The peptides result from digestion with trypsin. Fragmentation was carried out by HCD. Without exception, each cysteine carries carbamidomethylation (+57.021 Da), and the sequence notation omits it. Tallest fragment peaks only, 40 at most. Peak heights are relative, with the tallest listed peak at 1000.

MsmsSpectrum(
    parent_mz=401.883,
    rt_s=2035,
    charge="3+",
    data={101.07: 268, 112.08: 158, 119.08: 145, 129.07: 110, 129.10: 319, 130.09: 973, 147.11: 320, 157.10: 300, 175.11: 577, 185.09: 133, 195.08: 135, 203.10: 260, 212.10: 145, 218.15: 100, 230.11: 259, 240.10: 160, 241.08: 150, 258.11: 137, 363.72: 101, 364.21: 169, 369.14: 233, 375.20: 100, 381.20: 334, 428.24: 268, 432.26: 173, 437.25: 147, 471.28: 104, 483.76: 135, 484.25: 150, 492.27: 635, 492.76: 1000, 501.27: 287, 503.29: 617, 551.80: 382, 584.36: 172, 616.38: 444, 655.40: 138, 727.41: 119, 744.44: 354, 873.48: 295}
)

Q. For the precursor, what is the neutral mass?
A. It is 1202.627 Da, since (m/z − 1.00728) × 3 gives that value.

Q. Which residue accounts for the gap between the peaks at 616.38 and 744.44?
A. Observed 128.06, residue mass 128.06, matched to glutamine (Q).

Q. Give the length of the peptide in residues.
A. A total of 10 residues.

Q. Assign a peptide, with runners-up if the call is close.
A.
  TTQEQLAREK (confidence 99%)

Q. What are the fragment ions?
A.
101.07: imm Q
129.10: y1-H2O
130.09: y1-NH3
147.11: y1
175.11: a2
185.09: b2-H2O
203.10: b2
212.10: int TQ-H2O
230.11: int TQ
240.10: int QE-H2O
258.11: int QE
363.72: y6-H2O^2
364.21: y6-NH3^2
428.24: y7-H2O^2
432.26: y3
437.25: y7^2
492.27: y8-H2O^2
492.76: y8-NH3^2
501.27: y8^2
503.29: y4
551.80: y9^2
616.38: y5
727.41: y6-NH3
744.44: y6
873.48: y7

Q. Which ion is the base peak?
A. The peak at m/z 492.76 is assigned to y8-NH3^2, which represents the last 8 residues (QEQLAREK), charge 2+ after loss of ammonia.

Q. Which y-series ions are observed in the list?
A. y1, y3, y4, y5, y6, y7, y8 and y9.

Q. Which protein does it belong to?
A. Ribosome-binding protein 1 (RRBP1, Q9P2E9), residues 1376 to 1385.